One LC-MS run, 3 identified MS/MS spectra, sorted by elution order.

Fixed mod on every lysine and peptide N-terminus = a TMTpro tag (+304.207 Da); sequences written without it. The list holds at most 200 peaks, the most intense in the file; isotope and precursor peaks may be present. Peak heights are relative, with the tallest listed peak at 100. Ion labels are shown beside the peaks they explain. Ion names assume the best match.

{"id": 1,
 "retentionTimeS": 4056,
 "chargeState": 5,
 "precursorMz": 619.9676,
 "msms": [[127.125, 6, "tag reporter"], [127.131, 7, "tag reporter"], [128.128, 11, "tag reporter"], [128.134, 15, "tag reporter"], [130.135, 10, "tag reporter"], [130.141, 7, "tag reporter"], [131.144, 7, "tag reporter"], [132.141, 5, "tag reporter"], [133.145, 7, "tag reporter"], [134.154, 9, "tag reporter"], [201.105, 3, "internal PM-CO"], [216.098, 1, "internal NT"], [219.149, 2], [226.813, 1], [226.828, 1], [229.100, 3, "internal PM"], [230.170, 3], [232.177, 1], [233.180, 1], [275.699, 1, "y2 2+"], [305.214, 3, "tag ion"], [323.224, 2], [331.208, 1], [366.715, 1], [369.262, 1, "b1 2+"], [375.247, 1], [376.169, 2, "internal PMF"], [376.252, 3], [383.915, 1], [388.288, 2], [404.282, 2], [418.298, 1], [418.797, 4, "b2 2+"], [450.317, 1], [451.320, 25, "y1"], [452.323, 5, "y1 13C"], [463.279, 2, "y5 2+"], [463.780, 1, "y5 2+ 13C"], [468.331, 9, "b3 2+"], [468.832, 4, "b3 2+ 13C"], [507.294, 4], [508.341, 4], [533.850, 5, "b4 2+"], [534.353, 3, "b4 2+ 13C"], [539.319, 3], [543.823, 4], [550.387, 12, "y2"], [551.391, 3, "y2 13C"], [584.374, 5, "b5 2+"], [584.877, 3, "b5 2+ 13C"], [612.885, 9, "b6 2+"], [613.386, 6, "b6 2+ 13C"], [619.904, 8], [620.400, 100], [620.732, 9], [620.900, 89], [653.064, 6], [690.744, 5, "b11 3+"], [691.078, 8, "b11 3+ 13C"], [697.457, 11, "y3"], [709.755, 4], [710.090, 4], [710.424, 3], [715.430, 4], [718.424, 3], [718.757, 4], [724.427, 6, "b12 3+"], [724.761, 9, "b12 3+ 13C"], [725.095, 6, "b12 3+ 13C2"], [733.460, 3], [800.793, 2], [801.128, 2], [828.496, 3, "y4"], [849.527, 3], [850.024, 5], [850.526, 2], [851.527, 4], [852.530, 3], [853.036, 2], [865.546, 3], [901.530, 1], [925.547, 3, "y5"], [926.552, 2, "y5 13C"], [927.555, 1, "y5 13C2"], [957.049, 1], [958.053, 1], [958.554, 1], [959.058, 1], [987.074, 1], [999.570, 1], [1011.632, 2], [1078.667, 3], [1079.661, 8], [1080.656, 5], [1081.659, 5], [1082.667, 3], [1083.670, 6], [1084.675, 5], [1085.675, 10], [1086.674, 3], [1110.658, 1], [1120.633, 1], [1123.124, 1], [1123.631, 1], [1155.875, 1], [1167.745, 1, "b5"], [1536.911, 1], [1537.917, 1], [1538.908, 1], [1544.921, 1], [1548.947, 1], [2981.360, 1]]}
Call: KVVMTGPSKDNTPMFVK [confident, 99%]
Mass error: -0.4 ppm
Cleavages seen: 12 of 16

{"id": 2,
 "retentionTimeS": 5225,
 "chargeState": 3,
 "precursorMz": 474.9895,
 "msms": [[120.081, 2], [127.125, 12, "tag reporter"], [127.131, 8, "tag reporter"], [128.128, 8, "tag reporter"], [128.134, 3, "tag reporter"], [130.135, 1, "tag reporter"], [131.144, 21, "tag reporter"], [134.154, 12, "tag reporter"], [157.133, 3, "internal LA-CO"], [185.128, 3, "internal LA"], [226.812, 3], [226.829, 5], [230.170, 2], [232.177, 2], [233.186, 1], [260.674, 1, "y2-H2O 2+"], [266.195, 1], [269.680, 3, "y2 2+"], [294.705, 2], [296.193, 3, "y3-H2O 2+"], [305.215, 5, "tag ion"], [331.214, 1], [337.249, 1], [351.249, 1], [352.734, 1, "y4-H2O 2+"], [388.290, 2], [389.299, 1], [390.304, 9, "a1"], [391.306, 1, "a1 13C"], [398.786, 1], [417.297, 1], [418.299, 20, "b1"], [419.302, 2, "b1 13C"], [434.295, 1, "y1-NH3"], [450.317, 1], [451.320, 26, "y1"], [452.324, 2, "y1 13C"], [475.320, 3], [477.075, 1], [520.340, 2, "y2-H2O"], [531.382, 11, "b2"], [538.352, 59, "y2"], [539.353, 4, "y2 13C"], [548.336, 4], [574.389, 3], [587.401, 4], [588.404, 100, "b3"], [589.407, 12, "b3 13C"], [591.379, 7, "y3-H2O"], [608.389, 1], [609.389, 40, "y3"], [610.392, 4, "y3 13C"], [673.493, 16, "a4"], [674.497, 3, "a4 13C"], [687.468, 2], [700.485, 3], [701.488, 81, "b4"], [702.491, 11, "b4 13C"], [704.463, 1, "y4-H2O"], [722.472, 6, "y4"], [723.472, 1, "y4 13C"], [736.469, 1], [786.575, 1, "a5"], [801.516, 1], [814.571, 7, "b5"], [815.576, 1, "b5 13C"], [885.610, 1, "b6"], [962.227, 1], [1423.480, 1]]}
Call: ILGILASK [confident, 99%]
Mass error: -0.0 ppm
Cleavages seen: 7 of 7

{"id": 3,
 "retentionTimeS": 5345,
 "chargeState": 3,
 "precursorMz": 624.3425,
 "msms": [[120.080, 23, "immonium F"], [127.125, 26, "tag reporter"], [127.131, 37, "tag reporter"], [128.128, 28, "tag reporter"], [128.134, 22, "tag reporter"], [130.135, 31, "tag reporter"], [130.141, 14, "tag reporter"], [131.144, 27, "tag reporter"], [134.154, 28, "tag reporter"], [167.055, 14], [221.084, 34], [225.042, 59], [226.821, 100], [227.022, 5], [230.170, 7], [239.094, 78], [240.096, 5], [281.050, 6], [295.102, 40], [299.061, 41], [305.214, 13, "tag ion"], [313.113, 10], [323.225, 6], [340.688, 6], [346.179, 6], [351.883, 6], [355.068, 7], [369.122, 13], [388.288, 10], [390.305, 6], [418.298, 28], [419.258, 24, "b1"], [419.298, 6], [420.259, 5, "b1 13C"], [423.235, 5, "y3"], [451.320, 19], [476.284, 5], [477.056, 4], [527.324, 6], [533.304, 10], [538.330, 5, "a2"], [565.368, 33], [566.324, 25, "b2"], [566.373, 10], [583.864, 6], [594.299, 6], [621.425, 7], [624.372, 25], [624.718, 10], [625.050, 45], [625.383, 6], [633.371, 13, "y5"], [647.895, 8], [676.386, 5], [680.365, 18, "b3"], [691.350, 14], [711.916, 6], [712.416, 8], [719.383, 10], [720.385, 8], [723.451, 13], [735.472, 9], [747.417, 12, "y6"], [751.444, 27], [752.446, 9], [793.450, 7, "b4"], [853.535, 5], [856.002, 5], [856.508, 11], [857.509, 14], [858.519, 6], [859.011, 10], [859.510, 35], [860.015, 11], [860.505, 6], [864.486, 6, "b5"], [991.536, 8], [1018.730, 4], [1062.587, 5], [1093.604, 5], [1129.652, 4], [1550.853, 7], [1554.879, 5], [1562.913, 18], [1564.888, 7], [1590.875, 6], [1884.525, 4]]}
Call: NFNLAM[Oxidation]INPIFTR [probable, 90%]
Mass error: -2.1 ppm
Cleavages seen: 8 of 12

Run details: The digest was prepared with trypsin. Tandem mass spectra were obtained on Orbitrap Fusion Lumos.